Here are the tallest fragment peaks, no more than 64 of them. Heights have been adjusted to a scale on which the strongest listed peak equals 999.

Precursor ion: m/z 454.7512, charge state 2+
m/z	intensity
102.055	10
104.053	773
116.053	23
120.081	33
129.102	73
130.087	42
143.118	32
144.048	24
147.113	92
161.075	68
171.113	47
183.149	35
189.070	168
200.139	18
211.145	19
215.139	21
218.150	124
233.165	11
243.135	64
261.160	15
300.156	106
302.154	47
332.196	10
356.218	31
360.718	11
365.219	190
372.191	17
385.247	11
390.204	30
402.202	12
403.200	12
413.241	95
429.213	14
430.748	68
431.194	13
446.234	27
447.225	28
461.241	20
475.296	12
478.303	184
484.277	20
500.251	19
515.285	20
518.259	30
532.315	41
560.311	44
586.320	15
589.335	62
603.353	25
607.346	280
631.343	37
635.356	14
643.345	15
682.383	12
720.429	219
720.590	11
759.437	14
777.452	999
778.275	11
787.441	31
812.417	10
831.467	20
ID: MGLELFAK
Match probability: 99%
Matched intensity: 86%
Protein match: Aspartate aminotransferase (aspC, Q6M080)
Termini: one end was not made by the enzyme
Order taken from the database: none
Assignments:
147.113	y(1)
218.150	y(2)
365.219	y(3)
478.303	y(4)
607.346	y(5)
720.429	y(6)
360.718	y(6)^2+
777.452	y(7)
189.070	b(2)
302.154	b(3)
431.194	b(4)
129.102	y(1)-H2O
130.087	y(1)-NH3
200.139	y(2)-H2O
589.335	y(5)-H2O
759.437	y(7)-H2O
161.075	a(2)
403.200	a(4)
446.234	p-NH3^2+
143.118	int(GL-CO)
171.113	int(GL)
215.139	int(LE-CO)
233.165	int(LF-CO)
243.135	int(LE)
261.160	int(LF)
300.156	int(GLE)
332.196	int(LFA)
356.218	int(LEL)
372.191	int(ELF-H2O)
390.204	int(ELF)
413.241	int(GLEL)
461.241	int(ELFA)
102.055	Imm-E
104.053	Imm-M
120.081	Imm-F

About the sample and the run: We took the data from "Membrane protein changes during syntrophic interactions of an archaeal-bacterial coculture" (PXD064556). Organisms in this study: Nitratidesulfovibrio vulgaris str. Hildenborough and Methanococcus maripaludis S2. Conditions of this sample: treatment: monoculture; material: whole cells; medium: CCMA medium, anaerobic, 37 °C; time: stationary phase. Proteins were proteolysed with trypsin. For these measurements the instrument was Orbitrap Exploris 480 and fragmentation was done by HCD.